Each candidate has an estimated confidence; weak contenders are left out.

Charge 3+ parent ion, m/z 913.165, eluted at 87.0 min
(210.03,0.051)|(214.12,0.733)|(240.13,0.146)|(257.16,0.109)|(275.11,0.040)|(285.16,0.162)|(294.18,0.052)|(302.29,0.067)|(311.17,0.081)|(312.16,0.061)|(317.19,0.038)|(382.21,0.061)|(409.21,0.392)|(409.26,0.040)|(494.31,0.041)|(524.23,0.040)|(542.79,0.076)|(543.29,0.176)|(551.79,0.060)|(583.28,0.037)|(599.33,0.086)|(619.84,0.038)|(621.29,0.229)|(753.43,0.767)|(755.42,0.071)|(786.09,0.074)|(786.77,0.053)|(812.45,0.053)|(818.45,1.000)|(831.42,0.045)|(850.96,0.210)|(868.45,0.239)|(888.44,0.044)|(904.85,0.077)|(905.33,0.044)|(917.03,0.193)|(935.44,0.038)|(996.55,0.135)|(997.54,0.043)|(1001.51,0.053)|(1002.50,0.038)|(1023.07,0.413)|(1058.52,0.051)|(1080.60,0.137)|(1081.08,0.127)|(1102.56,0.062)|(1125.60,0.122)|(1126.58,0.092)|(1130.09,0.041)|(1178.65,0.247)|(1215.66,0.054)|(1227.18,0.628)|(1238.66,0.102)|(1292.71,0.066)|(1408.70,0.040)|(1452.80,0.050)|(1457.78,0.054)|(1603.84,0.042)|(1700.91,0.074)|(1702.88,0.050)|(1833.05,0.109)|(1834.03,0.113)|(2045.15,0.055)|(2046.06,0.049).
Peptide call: AAAAPPVDPDPLGLTLLEKDPLPEAAR (very high, 99%)
Elemental formula: C123H201N31O39
Observed mass: 2736.473 Da
Residues whose order the peaks leave open: P6-V7, P9-D10, L12-L14, T15-L16, P21-L22, P23-E24, A25-R27
Fragment matches: b3 = 214.12, internal AAP = 240.13, a4 = 257.16, b4 = 285.16, internal PPV = 294.18, internal AAAP = 311.17, internal PVD = 312.16, y3 = 317.19, b5 = 382.21, internal PPVD = 409.21, internal PVDPD = 524.23, y5 = 543.29, y11^2 = 619.84, internal PPVDPD = 621.29, y7 = 753.43, y8 = 868.45, y17^2 = 917.03, y9 = 996.55, b11 = 1002.50, y19^2 = 1023.07, y20^2 = 1080.60, y10 = 1125.60, y22^2 = 1178.65, y23^2 = 1227.18, y11 = 1238.66, y13 = 1452.80, y17 = 1833.05, y19 = 2045.15

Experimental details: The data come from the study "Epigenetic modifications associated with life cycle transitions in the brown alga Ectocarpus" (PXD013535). Organism of origin: Ectocarpus siliculosus. Conditions of this sample: strain: Ec32; material: histones from isolated nuclei; extract: acid-extracted histones, SDS-PAGE gel band, protease digest. The protease here was trypsin. Instrument: Q Exactive HF-X; fragmentation: HCD.